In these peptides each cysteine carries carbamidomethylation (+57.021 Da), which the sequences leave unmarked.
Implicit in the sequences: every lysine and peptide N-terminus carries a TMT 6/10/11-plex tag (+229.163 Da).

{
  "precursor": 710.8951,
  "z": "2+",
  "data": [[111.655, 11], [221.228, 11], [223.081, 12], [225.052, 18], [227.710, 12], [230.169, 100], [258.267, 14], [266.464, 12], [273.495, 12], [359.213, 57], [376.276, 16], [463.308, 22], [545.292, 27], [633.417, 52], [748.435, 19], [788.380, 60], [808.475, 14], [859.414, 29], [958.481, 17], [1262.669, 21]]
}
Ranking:
1. EWQDAVSK [near certain]
Formula: C58[13C]8H103N13[15N]2O19; Explained intensity: 74%; Backbone bonds with an ion: 7 of 7; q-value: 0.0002; Protein match: Aldehyde dehydrogenase X, mitochondrial (ALDH1B1, P30837); Observed mass: 1419.776 Da; Residues the ladder does not order: none
Peaks accounted for: 230.169 whole tag, 788.380 b4, 359.213 b1, 633.417 y4, 859.414 b5, 545.292 b2, 463.308 y2, 748.435 y5, 958.481 b6, 376.276 y1

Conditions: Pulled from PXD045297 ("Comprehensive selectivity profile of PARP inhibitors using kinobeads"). Source organism: Homo sapiens. Sample details: material: lysate mix of HEK293, K-562, HepG2 cells and placenta; method: kinobeads pull-down, TMT labelled. Peptides were generated by digestion with trypsin.